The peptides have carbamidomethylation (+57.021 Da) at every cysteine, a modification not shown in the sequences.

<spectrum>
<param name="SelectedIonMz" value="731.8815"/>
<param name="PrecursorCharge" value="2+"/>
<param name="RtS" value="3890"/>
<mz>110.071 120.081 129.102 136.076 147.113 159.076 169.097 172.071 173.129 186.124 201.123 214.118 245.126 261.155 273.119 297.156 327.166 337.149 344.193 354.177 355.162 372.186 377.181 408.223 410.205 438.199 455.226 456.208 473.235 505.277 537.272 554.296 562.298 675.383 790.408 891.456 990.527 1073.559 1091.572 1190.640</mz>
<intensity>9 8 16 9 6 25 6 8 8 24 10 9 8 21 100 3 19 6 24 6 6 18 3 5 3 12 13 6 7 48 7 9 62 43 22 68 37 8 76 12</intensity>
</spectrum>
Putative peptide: TGNVTVTDLGPFGGK
Chance of being right: 99%
Could also be: -
Modifications: none; Formula: C64H103N17O22; Theoretical neutral mass: 1461.7464 Da; Measured neutral mass: 1461.748 Da
Interpreted peaks: 273.119 = b(3); 1091.572 = y(11); 891.456 = y(9); 562.298 = y(6); 505.277 = y(5); 675.383 = y(7); 990.527 = y(10); 159.076 = b(2); 186.124 = y(2)-H2O; 344.193 = a(4); 790.408 = y(8); 261.155 = y(3); 372.186 = b(4); 129.102 = y(1)-H2O; 455.226 = b(5)-H2O; 1190.640 = y(12); 201.123 = VT internal; 554.296 = b(6)-H2O; 214.118 = NV internal; 173.129 = VT-CO internal; 172.071 = GN internal; 120.081 = imm(F); 245.126 = a(3); 1073.559 = y(11)-H2O; 473.235 = b(5); 147.113 = y(1); 354.177 = b(4)-H2O; 456.208 = b(5)-NH3; 355.162 = b(4)-NH3; 408.223 = y(4)

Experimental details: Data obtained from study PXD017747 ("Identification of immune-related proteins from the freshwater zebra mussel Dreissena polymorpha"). The origin of the sample is Dreissena polymorpha. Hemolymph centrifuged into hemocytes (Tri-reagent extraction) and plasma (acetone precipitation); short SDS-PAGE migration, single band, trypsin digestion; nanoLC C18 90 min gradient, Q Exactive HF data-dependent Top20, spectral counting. Digestion protease: trypsin. Instrument of acquisition: Q Exactive HF.